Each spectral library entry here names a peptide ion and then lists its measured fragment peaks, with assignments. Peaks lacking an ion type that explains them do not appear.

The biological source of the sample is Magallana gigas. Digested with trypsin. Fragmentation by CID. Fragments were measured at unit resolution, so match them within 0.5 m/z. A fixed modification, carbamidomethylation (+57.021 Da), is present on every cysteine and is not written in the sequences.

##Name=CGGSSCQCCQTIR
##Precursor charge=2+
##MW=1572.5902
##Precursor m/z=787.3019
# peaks
288.30, 7.0 "y(2)"; 362.22, 4.6 "b(4)"; 389.33, 14.1 "y(3)"; 431.26, 3.7 "b(5)-18"; 449.22, 3.7 "b(5)"; 517.31, 10.0 "y(4)"; 563.29, 5.5 "y(8)^2+"; 591.24, 3.9 "b(6)-18";
606.66, 3.8 "y(9)^2+"; 650.47, 3.8 "y(10)^2+"; 677.37, 27.4 "y(5)"; 678.55, 14.8 "y(5) 13C"; 707.49, 7.7 "y(12)^2+"; 719.27, 4.4 "b(7)-18"; 737.28, 8.1 "b(7)"; 738.46, 3.4 "b(7) 13C";
778.45, 100.0 "precursor-18^2+"; 837.39, 39.5 "y(6)"; 838.42, 14.1 "y(6) 13C"; 879.32, 3.5 "b(8)-18"; 880.25, 6.2 "b(8)-17"; 897.19, 5.8 "b(8)"; 965.42, 27.2 "y(7)"; 966.40, 11.3 "y(7) 13C";
1108.41, 4.7 "y(8)-17"; 1125.45, 24.6 "y(8)"; 1126.42, 10.5 "y(8) 13C"; 1185.33, 9.2 "b(10)"; 1212.45, 21.8 "y(9)"; 1213.59, 14.2 "y(9) 13C"; 1286.44, 3.5 "b(11)"; 1299.49, 6.0 "y(10)";
1300.51, 3.7 "y(10) 13C"; 1356.56, 4.3 "y(11)"; 1381.43, 4.6 "b(12)-18"; 1382.48, 7.0 "b(12)-17"; 1399.41, 7.6 "b(12)"; 1400.44, 4.4 "b(12) 13C"
Estimated confidence: very strong, 99%

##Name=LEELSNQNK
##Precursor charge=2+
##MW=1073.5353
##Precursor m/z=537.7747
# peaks
215.11, 16.7 "a(2)"; 243.13, 25.7 "b(2)"; 261.20, 4.6 "y(2)"; 372.21, 23.6 "b(3)"; 373.19, 3.7 "b(3) 13C"; 485.27, 27.0 "b(4)"; 503.23, 10.2 "y(4)"; 529.01, 62.4 "precursor-18^2+";
529.75, 9.9 "precursor-17^2+"; 590.29, 51.3 "y(5)"; 591.26, 9.9 "y(5) 13C"; 703.34, 36.5 "y(6)"; 704.33, 6.9 "y(6) 13C"; 797.45, 2.8 "b(7)-17"; 814.40, 11.2 "b(7)"; 832.40, 100.0 "y(7)";
833.39, 40.1 "y(7) 13C"; 928.38, 4.4 "b(8)"; 961.46, 2.8 "y(8)"
Estimated confidence: very strong, 99%

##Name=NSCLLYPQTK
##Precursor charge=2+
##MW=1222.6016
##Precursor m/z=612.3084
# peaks
473.29, 88.4 "y(4)"; 475.22, 13.8 "b(4)"; 570.28, 11.8 "b(5)-18"; 588.25, 45.0 "b(5)"; 636.29, 100.0 "y(5)"; 723.33, 20.6 "a(6)"; 733.34, 12.8 "b(6)-18"; 734.35, 23.7 "b(6)-17";
749.37, 39.5 "y(6)"; 751.33, 55.1 "b(6)"; 862.44, 21.6 "y(7)"
Estimated confidence: very strong, 99%

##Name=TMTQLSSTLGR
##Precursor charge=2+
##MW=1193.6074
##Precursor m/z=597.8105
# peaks
233.13, 4.6 "b(2)"; 334.25, 5.8 "b(3)"; 446.37, 6.2 "y(4)"; 472.92, 12.1 "y(9)-18^2+"; 481.94, 22.9 "y(9)^2+"; 533.33, 12.8 "y(5)"; 534.34, 4.5 "y(5) 13C"; 557.29, 7.6 "b(5)-18";
575.36, 19.5 "b(5)"; 588.99, 100.0 "precursor-18^2+"; 620.37, 30.5 "y(6)"; 621.39, 7.9 "y(6) 13C"; 733.48, 15.1 "y(7)"; 861.51, 6.4 "y(8)"; 962.54, 17.2 "y(9)"
Estimated confidence: very strong, 99%

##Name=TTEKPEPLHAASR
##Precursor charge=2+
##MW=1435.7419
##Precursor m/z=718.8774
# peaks
314.28, 5.1 "b(3)-18"; 404.41, 2.5 "y(4)"; 489.44, 2.8 "y(9)^2+"; 541.29, 2.4 "y(5)"; 553.47, 22.5 "y(10)^2+"; 618.09, 9.4 "y(11)^2+"; 654.51, 2.7 "y(6)"; 686.48, 6.2 "b(6)";
709.82, 18.6 "precursor-18^2+"; 751.48, 14.9 "y(7)"; 752.45, 4.8 "y(7) 13C"; 880.56, 3.2 "y(8)"; 881.51, 1.8 "y(8) 13C"; 977.56, 100.0 "y(9)"; 978.53, 40.9 "y(9) 13C"
Estimated confidence: very strong, 99%

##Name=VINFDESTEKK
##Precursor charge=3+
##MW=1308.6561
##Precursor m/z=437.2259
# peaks
185.13, 8.6 "a(2)"; 213.16, 5.4 "b(2)"; 361.29, 2.0 "y(6)^2+"; 492.43, 3.1 "y(8)^2+"; 549.37, 100.0 "y(9)^2+"; 605.94, 14.3 "y(10)^2+"
Estimated confidence: very strong, 99%